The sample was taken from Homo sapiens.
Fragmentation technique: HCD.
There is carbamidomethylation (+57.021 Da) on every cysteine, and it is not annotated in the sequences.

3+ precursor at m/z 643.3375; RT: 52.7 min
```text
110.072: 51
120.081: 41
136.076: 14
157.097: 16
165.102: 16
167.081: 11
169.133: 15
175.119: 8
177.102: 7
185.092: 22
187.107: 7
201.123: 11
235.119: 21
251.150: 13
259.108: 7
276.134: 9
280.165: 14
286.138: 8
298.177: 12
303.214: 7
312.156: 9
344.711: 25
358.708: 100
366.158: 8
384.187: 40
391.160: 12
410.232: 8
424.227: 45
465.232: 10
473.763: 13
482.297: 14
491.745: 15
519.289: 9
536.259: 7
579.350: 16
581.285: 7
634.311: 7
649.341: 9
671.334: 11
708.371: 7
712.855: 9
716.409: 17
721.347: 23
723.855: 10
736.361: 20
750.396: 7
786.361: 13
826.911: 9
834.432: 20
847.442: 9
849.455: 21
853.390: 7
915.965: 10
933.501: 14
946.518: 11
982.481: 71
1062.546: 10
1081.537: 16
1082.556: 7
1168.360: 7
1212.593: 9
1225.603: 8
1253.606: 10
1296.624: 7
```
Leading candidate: PSLLAPHMVPVDSTVHLD (prob. 99%)
Molecular formula: C86H138N22O26S
Theoretical neutral mass: 1926.9873 Da
Mass error: +1.7 ppm
Explained intensity: 58%
Cleavages seen: 11 of 17
From protein: Disintegrin and metalloproteinase domain-containing protein 33 (ADAM33, Q9BZ11)
Position in protein: 583-600
Measured neutral mass: 1926.991 Da
Order not fixed by the main ion series: L4-A5, P10-V11, S13-V15, H16-D18
Fragment ions: H immonium (110.072), a2 (157.097), b2-H2O (167.081), b2 (185.092), internal-SL (201.123), internal-PH (235.119), internal-HL (251.150), b3-H2O (280.165), b3 (298.177), internal-PVD (312.156), b7++ (358.708), internal-PHM (366.158), y3 (384.187), b8++ (424.227), b9++ (473.763), b5 (482.297), y9++ (491.745), b6 (579.350), y6 (671.334), b7 (716.409), y13++ (723.855), y7 (786.361), b8 (847.442), y17++ (915.965), b9 (946.518), y9 (982.481), y11 (1212.593)